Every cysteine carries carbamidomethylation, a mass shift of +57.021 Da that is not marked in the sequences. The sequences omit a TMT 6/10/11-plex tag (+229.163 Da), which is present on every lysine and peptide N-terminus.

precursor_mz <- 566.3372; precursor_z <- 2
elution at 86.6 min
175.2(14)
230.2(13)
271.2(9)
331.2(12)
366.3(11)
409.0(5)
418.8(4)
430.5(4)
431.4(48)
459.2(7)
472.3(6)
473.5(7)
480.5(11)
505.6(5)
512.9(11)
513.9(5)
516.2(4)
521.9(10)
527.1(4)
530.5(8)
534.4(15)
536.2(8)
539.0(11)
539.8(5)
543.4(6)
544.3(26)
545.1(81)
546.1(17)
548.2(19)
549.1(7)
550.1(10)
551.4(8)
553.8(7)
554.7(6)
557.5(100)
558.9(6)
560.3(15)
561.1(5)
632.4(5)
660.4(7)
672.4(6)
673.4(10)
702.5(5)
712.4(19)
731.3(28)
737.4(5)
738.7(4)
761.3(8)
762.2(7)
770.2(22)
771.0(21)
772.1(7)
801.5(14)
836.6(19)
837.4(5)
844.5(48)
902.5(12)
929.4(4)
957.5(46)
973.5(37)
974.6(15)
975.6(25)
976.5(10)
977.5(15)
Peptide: TQSNAILR, confident
Chemical formula: C45[13C]4H87N14[15N]O15 | Monoisotopic mass: 1130.6611 Da | Explained intensity: 37% | Backbone bonds with an ion: 6 of 7 | Precursor neutral mass: 1130.660 Da | Order not fixed by the main ion series: S3-N4
Peak labels:
175.2,y1
271.2,y2-NH3
331.2,b1
431.4,a2
459.2,b2
472.3,y4
557.5,p-H2O++
632.4,a4
660.4,b4
673.4,y6
731.3,b5
801.5,y7
844.5,b6
957.5,b7

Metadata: The sample analysed here came from Rattus norvegicus. Sample conditions: strain: Han Wistar (RjHan:WI); time: 12 weeks on diet; diet: CDAA and CSAA animals mixed in one TMT plex. The proteins underwent trypsin digestion. Fragmentation by CID; spectra measured on Orbitrap Fusion Lumos. Fragment tolerance: 0.5 m/z.